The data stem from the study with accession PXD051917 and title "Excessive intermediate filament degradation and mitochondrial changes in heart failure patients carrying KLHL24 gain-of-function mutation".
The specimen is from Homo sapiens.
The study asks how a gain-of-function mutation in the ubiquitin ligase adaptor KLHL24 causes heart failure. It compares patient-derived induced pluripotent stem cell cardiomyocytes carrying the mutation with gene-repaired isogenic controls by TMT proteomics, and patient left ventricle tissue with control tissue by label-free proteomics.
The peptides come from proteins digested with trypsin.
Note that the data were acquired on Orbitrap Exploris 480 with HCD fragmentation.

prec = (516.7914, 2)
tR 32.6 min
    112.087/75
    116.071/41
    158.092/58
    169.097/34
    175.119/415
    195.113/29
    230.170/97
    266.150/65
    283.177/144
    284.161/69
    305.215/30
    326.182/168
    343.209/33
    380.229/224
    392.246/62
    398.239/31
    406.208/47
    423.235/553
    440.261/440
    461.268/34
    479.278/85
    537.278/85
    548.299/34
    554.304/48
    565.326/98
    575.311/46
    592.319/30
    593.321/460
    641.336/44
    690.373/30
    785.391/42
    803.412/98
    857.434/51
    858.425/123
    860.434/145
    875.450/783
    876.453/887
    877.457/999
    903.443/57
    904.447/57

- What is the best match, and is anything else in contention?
  (tmtpro)-SSNPPAR
Estimated confidence: fairly high, 95%
Runners-up: none

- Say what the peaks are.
  imm. R-NH3	112.087
y_1-NH3	158.092
y_1	175.119
int. PPA	266.150
tag ion	305.215
y_3-NH3	326.182
y_3	343.209
b_1	392.246
y_4-NH3	423.235
y_4	440.261
b_2-H2O	461.268
b_2	479.278
y_5-NH3	537.278
y_5	554.304
a_3	565.326
b_3-H2O	575.311
b_3	593.321
y_6	641.336
b_4	690.373